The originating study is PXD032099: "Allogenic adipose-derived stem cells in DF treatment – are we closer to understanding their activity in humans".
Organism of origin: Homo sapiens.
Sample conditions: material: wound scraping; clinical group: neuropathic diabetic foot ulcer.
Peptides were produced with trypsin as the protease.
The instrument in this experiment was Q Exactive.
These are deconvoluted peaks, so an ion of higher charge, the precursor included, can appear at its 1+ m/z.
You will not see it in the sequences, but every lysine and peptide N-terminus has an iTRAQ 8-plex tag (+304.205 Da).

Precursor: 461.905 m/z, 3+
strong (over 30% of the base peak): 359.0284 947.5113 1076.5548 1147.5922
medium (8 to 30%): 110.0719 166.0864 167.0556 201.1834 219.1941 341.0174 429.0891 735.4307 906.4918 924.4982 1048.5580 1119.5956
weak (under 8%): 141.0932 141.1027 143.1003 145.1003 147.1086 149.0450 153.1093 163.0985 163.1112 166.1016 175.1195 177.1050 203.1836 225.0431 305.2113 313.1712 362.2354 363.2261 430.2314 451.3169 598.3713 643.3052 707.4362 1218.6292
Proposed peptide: HRHPDEAAF - almost certain, 98%
Mods: only the fixed ones; Molecular formula: C54[13C]7H90N19[15N]O17; Calculated monoisotopic mass: 1382.6998 Da; Intensity explained: 42%; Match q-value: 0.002; Protein match: Fibrinogen alpha chain (FGA, P02671); Protein's organism: Homo sapiens; Precursor neutral mass: 1382.693 Da
Marked peaks: {"imm(H)": 110.0719, "y1": 166.0864, "intact tag": 305.2113, "b2": 598.3713, "a3": 707.4362, "b3": 735.4307, "b5": 947.5113, "a6": 1048.5580, "b6": 1076.5548, "a7": 1119.5956, "b7": 1147.5922, "b8": 1218.6292}